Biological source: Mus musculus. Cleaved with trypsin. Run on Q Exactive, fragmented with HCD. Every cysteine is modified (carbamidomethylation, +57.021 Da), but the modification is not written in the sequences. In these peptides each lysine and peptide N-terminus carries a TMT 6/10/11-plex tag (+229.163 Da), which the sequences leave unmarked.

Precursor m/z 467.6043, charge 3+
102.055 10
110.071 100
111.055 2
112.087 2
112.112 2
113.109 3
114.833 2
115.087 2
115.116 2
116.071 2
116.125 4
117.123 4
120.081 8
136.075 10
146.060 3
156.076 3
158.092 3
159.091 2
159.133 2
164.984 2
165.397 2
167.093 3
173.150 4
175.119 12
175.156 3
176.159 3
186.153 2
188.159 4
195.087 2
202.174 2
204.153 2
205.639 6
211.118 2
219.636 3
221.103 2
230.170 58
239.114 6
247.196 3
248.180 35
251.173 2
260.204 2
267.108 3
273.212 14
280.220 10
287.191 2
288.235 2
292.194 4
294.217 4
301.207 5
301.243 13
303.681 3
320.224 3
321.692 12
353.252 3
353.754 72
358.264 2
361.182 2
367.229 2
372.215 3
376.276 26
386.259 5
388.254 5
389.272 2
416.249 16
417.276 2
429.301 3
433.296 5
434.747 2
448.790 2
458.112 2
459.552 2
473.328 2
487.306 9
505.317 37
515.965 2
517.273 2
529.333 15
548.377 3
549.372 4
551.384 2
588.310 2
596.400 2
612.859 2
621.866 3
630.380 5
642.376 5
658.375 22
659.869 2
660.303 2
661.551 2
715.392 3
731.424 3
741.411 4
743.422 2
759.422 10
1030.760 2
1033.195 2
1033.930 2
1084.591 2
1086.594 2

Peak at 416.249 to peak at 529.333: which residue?
The residue matching the gap of 113.084 is leucine or isoleucine (L/I), residue mass 113.084.

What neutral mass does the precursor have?
The calculation (m/z − 1.00728) × 3 returns 1399.791 Da.

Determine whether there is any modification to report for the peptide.
The answer is no.

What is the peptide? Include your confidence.
* WLETHEK (confident, 99%)

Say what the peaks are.
m/z 102.055: immonium E
m/z 110.071: immonium H
m/z 159.091: immonium W
m/z 230.170: intact tag
m/z 321.692: y3++
m/z 358.264: y1-H2O+
m/z 372.215: y4++
m/z 376.276: y1+
m/z 388.254: a1+
m/z 416.249: b1+
m/z 487.306: y2-H2O+
m/z 505.317: y2+
m/z 529.333: b2+
m/z 630.380: a3+
m/z 642.376: y3+
m/z 658.375: b3+
m/z 731.424: a4+
m/z 741.411: b4-H2O+
m/z 743.422: y4+
m/z 759.422: b4+

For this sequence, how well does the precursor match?
Theory gives m/z 467.6028; the error is then +3.2 ppm.